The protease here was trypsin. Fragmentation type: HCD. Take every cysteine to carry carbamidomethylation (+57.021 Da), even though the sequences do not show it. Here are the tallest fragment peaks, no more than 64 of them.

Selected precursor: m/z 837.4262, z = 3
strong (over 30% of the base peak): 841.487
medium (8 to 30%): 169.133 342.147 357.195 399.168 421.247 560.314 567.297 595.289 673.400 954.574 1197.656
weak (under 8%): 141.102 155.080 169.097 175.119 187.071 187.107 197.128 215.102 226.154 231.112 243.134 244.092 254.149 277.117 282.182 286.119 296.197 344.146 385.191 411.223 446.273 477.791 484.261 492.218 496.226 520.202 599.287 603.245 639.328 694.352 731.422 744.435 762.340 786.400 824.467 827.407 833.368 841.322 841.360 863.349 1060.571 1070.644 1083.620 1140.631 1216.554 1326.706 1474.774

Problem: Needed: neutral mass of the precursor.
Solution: Result 2509.257 Da; calc: (m/z − 1.00728) × 3.

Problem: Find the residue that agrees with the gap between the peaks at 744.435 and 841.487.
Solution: Measured gap 97.052 versus residue mass 97.053: a match to proline (P).

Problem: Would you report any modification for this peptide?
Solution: Yes, it bears cyclisation to pyroglutamate on the N-terminus.

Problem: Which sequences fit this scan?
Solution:
* [-17.0265]-QVMGPVVDVEFEGGELPAINSALR | very strong, 99%

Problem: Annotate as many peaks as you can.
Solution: 175.119 is y1, 446.273 is y4, 560.314 is y5, 673.400 is y6, 744.435 is y7, 841.487 is y8, 421.247 is y8++, 954.574 is y9, 477.791 is y9++, 1083.620 is y10, 1140.631 is y11, 1197.656 is y12, 1326.706 is y13, 342.147 is b3, 399.168 is b4, 496.226 is b5, 595.289 is b6, 694.352 is b7, 824.467 is y8-NH3, 567.297 is a6, 141.102 is internal-PA-CO, 155.080 is internal-GP, 169.097 is internal-PA, 169.133 is internal-PV-CO, 187.071 is internal-EG, 187.107 is internal-VD-CO, 197.128 is internal-PV, 215.102 is internal-VD, 243.134 is internal-EL, 244.092 is internal-EGG, 254.149 is internal-GPV, 277.117 is internal-EF, 282.182 is internal-LPA, 286.119 is internal-MGP, 296.197 is internal-PVV, 344.146 is internal-DVE, 385.191 is internal-VMGP, 411.223 is internal-PVVD

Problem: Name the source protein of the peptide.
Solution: ATP synthase subunit beta (atpD, Q6MGM7, Bdellovibrio bacteriovorus), residues 8 to 31.

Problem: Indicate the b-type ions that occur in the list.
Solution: b3, b4, b5, b6 and b7.

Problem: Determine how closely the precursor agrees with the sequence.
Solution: Computed m/z 837.4247, giving +1.8 ppm error.